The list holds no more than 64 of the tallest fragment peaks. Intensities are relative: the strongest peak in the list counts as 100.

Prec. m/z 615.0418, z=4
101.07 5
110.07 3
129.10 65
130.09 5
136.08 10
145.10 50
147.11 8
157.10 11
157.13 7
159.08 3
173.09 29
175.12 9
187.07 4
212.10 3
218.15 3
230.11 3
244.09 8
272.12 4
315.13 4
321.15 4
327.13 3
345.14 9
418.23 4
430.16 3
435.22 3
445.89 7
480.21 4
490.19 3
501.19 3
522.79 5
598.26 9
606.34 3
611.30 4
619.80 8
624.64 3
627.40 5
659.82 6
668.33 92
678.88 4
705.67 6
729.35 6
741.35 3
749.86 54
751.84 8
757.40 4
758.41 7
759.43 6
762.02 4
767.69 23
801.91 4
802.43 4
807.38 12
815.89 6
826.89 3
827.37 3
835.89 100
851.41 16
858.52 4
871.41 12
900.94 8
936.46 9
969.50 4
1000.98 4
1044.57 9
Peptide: GVDANEAVAKC[Propionamide]TGNYGRFDEAAK
Probability: 60%
Not ruled out: none
Peak identities: a2 = 129.10 | y1-NH3 = 130.09 | immonium Y = 136.08 | y3++ = 145.10 | y1 = 147.11 | b2 = 157.10 | y2 = 218.15 | b3 = 272.12 | int(ANE) = 315.13 | y4 = 418.23 | int(DANE) = 430.16 | y17+++ = 624.64 | y19+++ = 705.67 | y20+++ = 729.35 | y13++ = 751.84 | y21+++ = 767.69 | y14-NH3++ = 807.38 | y14++ = 815.89 | y15++ = 851.41 | y16++ = 900.94 | y17++ = 936.46 | y18++ = 1000.98

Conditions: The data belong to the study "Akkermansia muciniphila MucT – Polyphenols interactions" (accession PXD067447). The analysed material came from Akkermansia muciniphila ATCC BAA-835. Experimental condition: strain: MucT (ATCC BAA-835); material: cells; medium: basal medium; treatment: vehicle control; time: 21 h. Digestion enzyme: trypsin. Peptides were fragmented with HCD and the spectra were recorded on Orbitrap Exploris 480.